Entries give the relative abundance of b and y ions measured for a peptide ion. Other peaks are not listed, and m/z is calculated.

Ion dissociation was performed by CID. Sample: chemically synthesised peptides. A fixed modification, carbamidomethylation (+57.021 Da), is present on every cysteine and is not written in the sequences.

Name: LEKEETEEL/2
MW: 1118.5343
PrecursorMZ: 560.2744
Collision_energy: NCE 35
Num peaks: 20
243.134 714 b(2)
261.145 183 y(2)
315.161 10 b(5)^2
365.685 7 b(6)^2
371.229 57 b(3)
390.187 68 y(3)
430.206 114 b(7)^2
439.211 17 y(7)^2
491.235 242 y(4)
494.727 999 b(8)^2
500.271 109 b(4)
503.732 97 y(8)^2
620.277 48 y(5)
629.314 405 b(5)
730.362 182 b(6)
749.320 97 y(6)
859.404 659 b(7)
877.415 791 y(7)
988.447 389 b(8)
1006.458 96 y(8)

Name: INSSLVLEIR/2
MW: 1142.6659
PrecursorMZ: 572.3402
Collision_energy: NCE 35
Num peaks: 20
175.119 56 y(1)
228.134 310 b(2)
288.203 276 y(2)
315.166 114 b(3)
315.203 114 y(5)^2
402.198 107 b(4)
415.261 1 y(7)^2
417.246 467 y(3)
458.777 16 y(8)^2
515.282 320 b(5)
530.330 820 y(4)
614.351 232 b(6)
629.398 905 y(5)
727.435 154 b(7)
742.482 310 y(6)
829.514 276 y(7)
856.477 129 b(8)
916.546 999 y(8)
969.562 74 b(9)
1030.589 97 y(9)

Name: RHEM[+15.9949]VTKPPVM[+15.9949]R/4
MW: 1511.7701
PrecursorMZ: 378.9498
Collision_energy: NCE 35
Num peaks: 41
147.587 206 b(2)^2
161.581 6 y(2)^2
175.119 88 y(1)
211.115 9 y(3)^2
212.109 384 b(3)^2
223.776 14 b(5)^3
257.459 13 b(6)^3
285.626 539 b(4)^2
294.167 951 b(2)
300.157 36 b(7)^3
308.168 802 y(5)^2
315.185 37 y(8)^3
322.154 149 y(2)
332.508 554 b(8)^3
335.160 145 b(5)^2
364.859 254 b(9)^3
372.215 372 y(6)^2
385.684 120 b(6)^2
397.882 59 b(10)^3
407.211 117 y(10)^3
421.223 141 y(3)
422.739 725 y(7)^2
423.210 725 b(3)
449.732 132 b(7)^2
452.897 157 y(11)^3
472.273 999 y(8)^2
498.258 63 b(8)^2
518.276 355 y(4)
545.791 236 y(9)^2
546.785 100 b(9)^2
570.245 71 b(4)
596.319 20 b(10)^2
610.312 56 y(10)^2
615.328 642 y(5)
669.314 87 b(5)
678.842 9 y(11)^2
743.423 20 y(6)
770.361 152 b(6)
844.471 6 y(7)
898.456 6 b(7)
943.539 2 y(8)

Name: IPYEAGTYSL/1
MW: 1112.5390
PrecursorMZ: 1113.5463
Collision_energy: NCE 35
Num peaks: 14
374.207 33 b(3)
382.197 16 y(3)
483.245 15 y(4)
503.250 250 b(4)
540.266 22 y(5)
574.287 360 b(5)
611.304 137 y(6)
631.309 150 b(6)
732.356 213 b(7)
740.346 149 y(7)
895.420 999 b(8)
903.409 132 y(8)
982.452 433 b(9)
1000.462 600 y(9)

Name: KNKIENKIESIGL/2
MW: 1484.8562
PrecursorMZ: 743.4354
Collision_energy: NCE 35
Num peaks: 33
243.145 33 b(2)
302.207 15 y(3)
364.208 1 b(6)^2
371.240 38 b(3)
380.234 3 y(7)^2
389.239 17 y(4)
428.256 8 b(7)^2
437.256 4 y(8)^2
484.324 58 b(4)
484.798 58 b(8)^2
518.282 23 y(5)
549.319 77 b(9)^2
558.319 12 y(10)^2
592.835 99 b(10)^2
613.367 93 b(5)
622.366 41 y(11)^2
631.366 97 y(6)
649.377 999 b(11)^2
677.888 385 b(12)^2
679.388 272 y(12)^2
727.410 57 b(6)
759.461 31 y(7)
855.505 84 b(7)
873.504 94 y(8)
968.589 104 b(8)
1002.547 112 y(9)
1097.631 134 b(9)
1115.631 86 y(10)
1184.663 32 b(10)
1243.726 50 y(11)
1297.747 7 b(11)
1354.769 1 b(12)
1357.769 31 y(12)

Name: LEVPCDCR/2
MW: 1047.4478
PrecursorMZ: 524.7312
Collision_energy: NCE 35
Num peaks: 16
175.119 12 y(1)
243.134 491 b(2)
305.607 3 y(4)^2
335.150 71 y(2)
342.202 348 b(3)
354.134 167 y(5)^2
403.668 310 y(6)^2
439.255 7 b(4)
450.177 33 y(3)
599.286 17 b(5)
610.207 19 y(4)
707.260 999 y(5)
714.313 44 b(6)
806.328 287 y(6)
874.343 12 b(7)
935.371 4 y(7)

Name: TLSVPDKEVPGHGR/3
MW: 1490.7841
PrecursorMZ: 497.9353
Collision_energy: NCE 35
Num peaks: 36
175.119 4 y(1)
185.103 20 y(3)^2
213.614 9 y(4)^2
215.139 79 b(2)
232.140 12 y(2)
262.140 276 y(5)^2
302.171 21 b(3)
311.675 100 y(6)^2
369.199 29 y(3)
371.211 2 b(7)^2
376.196 2 y(7)^2
401.239 11 b(4)
426.221 90 y(4)
435.732 30 b(8)^2
440.243 42 y(8)^2
485.266 58 b(9)^2
498.292 1 b(5)
523.274 372 y(5)
533.793 4 b(10)^2
546.283 251 y(10)^2
562.303 2 b(11)^2
595.817 85 y(11)^2
613.319 5 b(6)
622.342 11 y(6)
630.833 31 b(12)^2
639.333 999 y(12)^2
659.344 2 b(13)^2
695.875 18 y(13)^2
741.414 3 b(7)
751.385 11 y(7)
870.457 127 b(8)
879.480 2 y(8)
969.525 90 b(9)
994.506 1 y(9)
1091.559 2 y(10)
1123.599 1 b(11)

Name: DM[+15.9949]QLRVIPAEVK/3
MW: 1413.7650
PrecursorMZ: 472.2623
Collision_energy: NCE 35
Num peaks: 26
147.113 9 y(1)
246.181 51 y(2)
263.070 19 b(2)
272.160 73 y(5)^2
328.703 8 y(6)^2
330.660 66 b(5)^2
375.224 2 y(3)
378.237 2 y(7)^2
380.195 356 b(6)^2
391.128 9 b(3)
436.737 523 b(7)^2
446.261 12 y(4)
456.287 34 y(8)^2
485.263 5 b(8)^2
504.212 8 b(4)
512.829 22 y(9)^2
543.314 999 y(5)
576.859 135 y(10)^2
585.303 25 b(10)^2
634.837 8 b(11)^2
650.376 10 y(11)^2
656.398 27 y(6)
660.313 34 b(5)
755.466 20 y(7)
759.382 215 b(6)
872.466 59 b(7)

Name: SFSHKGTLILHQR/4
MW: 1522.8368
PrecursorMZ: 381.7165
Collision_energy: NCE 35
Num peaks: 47
147.417 5 y(3)^3
152.092 1 y(2)^2
175.119 13 y(1)
185.112 4 y(4)^3
196.436 1 b(5)^3
215.443 3 b(6)^3
220.622 31 y(3)^2
230.103 2 b(4)^2
235.108 65 b(2)
249.126 3 b(7)^3
260.501 3 y(6)^3
277.164 24 y(4)^2
294.150 11 b(5)^2
294.184 11 y(7)^3
303.178 57 y(2)
313.191 9 y(8)^3
322.140 8 b(3)
324.515 6 b(9)^3
333.706 23 y(5)^2
355.889 48 y(9)^3
362.210 11 b(10)^3
373.185 211 b(7)^2
390.248 10 y(6)^2
407.896 23 b(11)^3
429.727 10 b(8)^2
430.586 999 y(11)^3
440.236 72 y(3)
459.199 10 b(4)
469.283 57 y(8)^2
479.609 121 y(12)^3
486.269 36 b(9)^2
533.330 76 y(9)^2
542.811 5 b(10)^2
553.320 34 y(4)
587.294 3 b(5)
601.859 2 y(10)^2
611.341 1 b(11)^2
644.315 2 b(6)
645.375 2 y(11)^2
666.405 7 y(5)
675.370 1 b(12)^2
745.363 1 b(7)
779.489 1 y(6)
858.447 1 b(8)
880.536 1 y(7)
937.558 1 y(8)
971.531 1 b(9)

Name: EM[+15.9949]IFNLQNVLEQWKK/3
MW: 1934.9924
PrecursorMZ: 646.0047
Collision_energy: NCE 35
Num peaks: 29
231.147 6 y(3)^2
275.208 5 y(2)
277.085 14 b(2)
295.176 4 y(4)^2
359.698 7 y(5)^2
390.169 9 b(3)
416.240 26 y(6)^2
461.287 9 y(3)
465.774 6 y(7)^2
522.795 58 y(8)^2
537.238 4 b(4)
586.825 114 y(9)^2
589.346 31 y(4)
651.281 3 b(5)
700.388 639 y(11)^2
718.388 15 y(5)
764.365 4 b(6)
773.922 999 y(12)^2
830.464 526 y(13)^2
831.472 164 y(6)
892.423 4 b(7)
895.451 5 b(14)^2
903.982 5 y(14)^2
930.541 5 y(7)
1006.466 1 b(8)
1044.584 20 y(8)
1172.642 1 y(9)
1285.726 1 y(10)
1347.661 1 b(11)

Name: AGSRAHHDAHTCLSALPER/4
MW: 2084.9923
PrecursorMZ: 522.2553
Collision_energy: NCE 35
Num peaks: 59
175.119 55 y(1)
186.603 5 b(4)^2
194.103 1 b(6)^3
201.111 67 y(3)^2
216.098 2 b(3)
222.122 1 b(5)^2
257.653 49 y(4)^2
278.132 5 b(8)^3
290.651 17 b(6)^2
293.171 4 y(5)^2
301.811 2 b(9)^3
304.162 27 y(2)
336.687 36 y(6)^2
347.497 15 b(10)^3
359.181 58 b(7)^2
372.199 19 b(4)
381.180 54 b(11)^3
393.229 25 y(7)^2
395.201 6 y(10)^3
401.214 999 y(3)
416.694 136 b(8)^2
418.880 4 y(11)^3
434.523 630 b(12)^3
452.213 74 b(9)^2
457.222 86 y(12)^3
472.218 387 b(13)^3
473.245 102 y(8)^2
501.229 585 b(14)^3
502.909 423 y(13)^3
514.298 355 y(4)
548.595 10 y(14)^3
562.602 174 b(16)^3
571.266 59 b(11)^2
572.274 33 y(15)^3
580.295 211 b(6)
585.336 374 y(5)
592.298 21 y(10)^2
624.308 19 y(16)^3
627.817 52 y(11)^2
651.281 278 b(12)^2
653.318 93 y(17)^3
672.326 615 y(18)^3
672.367 615 y(6)
685.330 98 y(12)^2
707.823 225 b(13)^2
717.354 22 b(7)
751.339 90 b(14)^2
753.860 36 y(13)^2
785.452 185 y(7)
786.858 793 b(15)^2
822.389 2 y(14)^2
832.381 36 b(8)
843.400 127 b(16)^2
857.908 1 y(15)^2
903.418 24 b(9)
945.482 10 y(8)
956.448 2 b(18)^2
1040.477 1 b(10)
1046.530 4 y(9)

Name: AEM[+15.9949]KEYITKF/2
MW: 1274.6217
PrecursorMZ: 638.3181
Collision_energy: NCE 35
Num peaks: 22
201.087 31 b(2)
294.181 187 y(2)
303.134 1 b(5)^2
348.122 69 b(3)
395.229 214 y(3)
441.207 7 b(7)^2
464.761 32 y(7)^2
476.217 56 b(4)
491.731 25 b(8)^2
508.313 106 y(4)
538.278 999 y(8)^2
555.779 237 b(9)^2
602.800 74 y(9)^2
605.260 119 b(5)
671.376 185 y(5)
768.323 158 b(6)
800.419 196 y(6)
881.407 639 b(7)
928.514 129 y(7)
982.455 654 b(8)
1075.549 67 y(8)
1110.550 40 b(9)

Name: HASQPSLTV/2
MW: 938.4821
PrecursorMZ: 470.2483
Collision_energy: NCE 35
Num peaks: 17
209.103 2 b(2)
219.134 249 y(2)
261.127 1 b(5)^2
304.643 2 b(6)^2
332.218 21 y(3)
361.185 29 b(7)^2
411.709 999 b(8)^2
419.250 4 y(4)
424.194 96 b(4)
516.303 117 y(5)
521.247 4 b(5)
608.279 34 b(6)
644.361 2 y(6)
721.363 448 b(7)
731.393 1 y(7)
802.430 1 y(8)
822.410 105 b(8)